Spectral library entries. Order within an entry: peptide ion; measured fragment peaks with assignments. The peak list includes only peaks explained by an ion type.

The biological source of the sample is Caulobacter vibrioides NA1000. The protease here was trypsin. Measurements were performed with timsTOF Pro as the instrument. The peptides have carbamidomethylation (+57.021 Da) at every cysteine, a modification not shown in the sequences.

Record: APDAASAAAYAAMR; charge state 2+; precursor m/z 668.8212
213.0861 4 int PD
284.1226 21 b3
327.1668 9 a4
355.1610 32 b4
377.1978 3 y3
398.2031 17 a5
426.1979 24 b5
442.1908 3 int PDAAS
448.2367 10 y4
485.2346 3 a6
495.2184 16 b6-H2O
513.2278 12 b6
556.2717 4 a7
566.2579 11 b7-H2O
584.2698 11 b7
611.2980 19 y5
624.2993 2 y13-H2O++
637.2993 3 b8-H2O
655.3069 5 b8
682.3329 34 y6
726.3453 7 b9
753.3696 43 y7
824.4080 30 y8
889.4025 3 b10
893.4294 3 y9-H2O
911.4389 61 y9
960.4312 2 b11
982.4759 35 y10
1053.5150 7 y11
1168.5436 9 y12
1265.5970 43 y13
1336.6328 100 precursor
Match confidence: 0.99